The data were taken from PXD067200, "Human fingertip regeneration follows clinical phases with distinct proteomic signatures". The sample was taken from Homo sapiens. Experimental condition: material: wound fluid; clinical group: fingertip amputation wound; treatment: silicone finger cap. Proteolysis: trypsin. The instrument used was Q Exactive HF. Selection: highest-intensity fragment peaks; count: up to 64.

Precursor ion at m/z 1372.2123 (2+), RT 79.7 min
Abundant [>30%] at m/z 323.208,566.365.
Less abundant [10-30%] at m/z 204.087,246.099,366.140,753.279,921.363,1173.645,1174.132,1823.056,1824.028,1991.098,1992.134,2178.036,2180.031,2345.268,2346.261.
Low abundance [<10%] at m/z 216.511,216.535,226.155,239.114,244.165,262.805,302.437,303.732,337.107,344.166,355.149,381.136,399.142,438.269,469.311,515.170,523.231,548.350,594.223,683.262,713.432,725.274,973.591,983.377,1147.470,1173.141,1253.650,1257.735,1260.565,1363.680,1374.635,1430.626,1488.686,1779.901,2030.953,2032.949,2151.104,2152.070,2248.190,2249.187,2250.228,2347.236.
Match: HTC[Carbamidomethyl]PPC[Carbamidomethyl]PAPELLGGPSVFLFPPKPK (99%)
Modified residues: carbamidomethylation on C3 and carbamidomethylation on C6
Chemical formula: C128H195N31O32S2
Mass error: +2.7 ppm
Explained intensity: 62%
Backbone bonds with an ion: 12 of 24
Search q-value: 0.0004
Neutral mass: 2742.410 Da
Order not shown by the fragments: H1-T2, P5-C6, P7-A8, P9-E10, L12-V17, F18-L19, P22-K23, P24-K25
Identified fragments: 226.155 = y2-H2O+, 239.114 = b2+, 244.165 = y2+, 323.208 = internal PPK, 381.136 = b3-H2O+, 399.142 = b3+, 469.311 = y4+, 515.170 = internal C[Carbamidomethyl]PPC[Carbamidomethyl], 523.231 = internal PPC[Carbamidomethyl]PA, 566.365 = y5+, 713.432 = y6+, 753.279 = b6+, 921.363 = b8+, 973.591 = y8+, 1147.470 = b10+, 1173.141 = y22++, 1173.645 = y22++ isotope, 1260.565 = b11+, 1363.680 = precursor-NH3++, 1823.056 = y17+, 1991.098 = y19+, 2030.953 = b19+, 2178.036 = b20+, 2248.190 = y21+, 2249.187 = y21+ isotope, 2345.268 = y22+, 2346.261 = y22+ isotope